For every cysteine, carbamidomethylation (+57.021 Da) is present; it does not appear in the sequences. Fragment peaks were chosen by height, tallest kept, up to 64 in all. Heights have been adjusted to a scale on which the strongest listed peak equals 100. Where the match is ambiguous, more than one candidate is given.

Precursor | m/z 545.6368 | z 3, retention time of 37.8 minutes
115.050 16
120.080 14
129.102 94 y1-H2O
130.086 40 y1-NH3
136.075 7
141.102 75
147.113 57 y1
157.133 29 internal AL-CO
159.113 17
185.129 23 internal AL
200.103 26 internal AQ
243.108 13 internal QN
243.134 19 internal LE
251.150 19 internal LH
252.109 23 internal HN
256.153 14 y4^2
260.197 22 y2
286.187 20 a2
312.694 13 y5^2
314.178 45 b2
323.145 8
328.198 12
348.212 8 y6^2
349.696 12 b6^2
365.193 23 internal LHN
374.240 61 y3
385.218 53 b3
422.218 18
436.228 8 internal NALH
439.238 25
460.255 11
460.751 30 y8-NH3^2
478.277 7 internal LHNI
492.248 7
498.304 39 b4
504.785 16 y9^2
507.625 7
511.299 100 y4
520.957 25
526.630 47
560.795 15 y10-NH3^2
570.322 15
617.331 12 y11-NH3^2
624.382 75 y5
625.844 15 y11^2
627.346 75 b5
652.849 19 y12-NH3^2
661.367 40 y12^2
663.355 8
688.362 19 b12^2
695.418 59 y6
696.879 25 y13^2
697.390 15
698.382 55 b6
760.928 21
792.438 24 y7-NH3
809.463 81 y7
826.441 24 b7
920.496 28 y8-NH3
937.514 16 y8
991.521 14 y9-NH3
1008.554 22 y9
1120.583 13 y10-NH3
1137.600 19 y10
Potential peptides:
#1 K(gg)AALEAQNALHNIK (prob. 99%)
Theoretical neutral mass: 1633.8900 Da; Mass error: -0.9 ppm; Explained intensity: 81%; Backbone bonds with an ion: 13 of 13; Protein: CUGBP Elav-like family member 2 (Celf2, Q9Z0H4); Location: 94-107; Organism: Mus musculus; Neutral mass: 1633.889 Da; Order taken from the database: none

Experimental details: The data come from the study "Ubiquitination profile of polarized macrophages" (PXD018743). Organism(s): Mus musculus. Experimental condition: material: macrophages; treatment: lipopolysaccharide; extract: K-ε-GG ubiquitin remnant peptide enrichment. Proteolysis was carried out with trypsin. For these measurements the instrument was Q Exactive and fragmentation was done by HCD.